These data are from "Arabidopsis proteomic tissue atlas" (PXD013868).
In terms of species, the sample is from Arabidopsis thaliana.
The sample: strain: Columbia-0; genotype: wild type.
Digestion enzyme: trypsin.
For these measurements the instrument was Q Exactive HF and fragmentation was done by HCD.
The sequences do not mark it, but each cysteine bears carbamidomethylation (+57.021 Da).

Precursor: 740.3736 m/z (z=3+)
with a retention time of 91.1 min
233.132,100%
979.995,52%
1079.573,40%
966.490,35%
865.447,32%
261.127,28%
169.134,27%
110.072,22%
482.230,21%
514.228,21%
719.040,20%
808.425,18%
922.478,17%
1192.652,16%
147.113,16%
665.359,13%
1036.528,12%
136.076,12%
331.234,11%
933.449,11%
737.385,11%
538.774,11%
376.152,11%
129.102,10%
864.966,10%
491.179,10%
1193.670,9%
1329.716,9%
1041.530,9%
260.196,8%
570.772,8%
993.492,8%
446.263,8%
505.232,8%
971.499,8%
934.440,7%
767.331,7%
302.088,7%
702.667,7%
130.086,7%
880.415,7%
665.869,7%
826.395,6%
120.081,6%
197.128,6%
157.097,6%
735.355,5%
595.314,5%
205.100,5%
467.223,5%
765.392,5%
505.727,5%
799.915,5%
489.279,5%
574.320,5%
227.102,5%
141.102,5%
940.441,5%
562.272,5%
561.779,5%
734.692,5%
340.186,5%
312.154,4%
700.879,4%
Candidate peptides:
#1 M(+15.99)LDDLNTAHILTGAYQDALK [99%]
Mods: oxidation on M1 | Monoisotopic mass: 2218.0940 Da | Error: +2.2 ppm | Share of listed intensity explained: 72% | Bonds covered: 17 of 19 | Residues the ladder does not order: L5-T7
Fragment annotation:
233.132,100% [a2]
979.995,52% [y18^2]
1079.573,40% [y10]
966.490,35% [y9]
865.447,32% [y8]
261.127,28% [b2]
169.134,27% [n/a]
110.072,22% [imm. H]
482.230,21% [n/a]
514.228,21% [b9^2]
719.040,20% [precursor-64^3]
808.425,18% [y7]
922.478,17% [y17^2]
1192.652,16% [y11]
147.113,16% [y1]
665.359,13% [y12^2]
1036.528,12% [y19^2]
136.076,12% [imm. Y]
331.234,11% [y3]
933.449,11% [n/a]
737.385,11% [y6]
538.774,11% [n/a]
376.152,11% [b3]
129.102,10% [y1-18]
864.966,10% [y16^2]
491.179,10% [b4]
1193.670,9% [n/a]
1329.716,9% [y12]
1041.530,9% [n/a]
260.196,8% [y2]
570.772,8% [b10^2]
993.492,8% [n/a]
446.263,8% [y4]
505.232,8% [n/a]
971.499,8% [n/a]
934.440,7% [n/a]
767.331,7% [n/a]
302.088,7% [n/a]
702.667,7% [n/a]
130.086,7% [y1-17]
880.415,7% [n/a]
665.869,7% [n/a]
826.395,6% [b8-64]
120.081,6% [n/a]
197.128,6% [b2-64]
157.097,6% [n/a]
735.355,5% [n/a]
595.314,5% [n/a]
205.100,5% [n/a]
467.223,5% [n/a]
765.392,5% [n/a]
505.727,5% [n/a]
799.915,5% [y15-17^2]
489.279,5% [n/a]
574.320,5% [y5]
227.102,5% [n/a]
141.102,5% [n/a]
940.441,5% [n/a]
562.272,5% [n/a]
561.779,5% [n/a]
734.692,5% [precursor-17^3]
340.186,5% [n/a]
312.154,4% [b3-64]
700.879,4% [y13^2]